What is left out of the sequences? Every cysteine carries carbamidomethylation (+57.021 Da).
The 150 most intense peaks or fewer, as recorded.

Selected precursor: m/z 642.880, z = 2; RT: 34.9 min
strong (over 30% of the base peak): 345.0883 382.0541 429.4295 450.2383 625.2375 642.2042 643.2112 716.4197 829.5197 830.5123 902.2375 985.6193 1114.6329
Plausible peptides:
1. VAEGVISELIVR (probable)
Molecular formula: C57H101N15O18
Monoisotopic mass: 1283.7449 Da
Backbone bonds with an ion: 4 of 11
Order taken from the database: V1-A2, G4-V5, S7-R12
Interpreted peaks: 716.4197 y6; 829.5197 y7; 985.6193 y9; 1114.6329 y10

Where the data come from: The digest was prepared with trypsin. Measured on Orbitrap Exploris 480.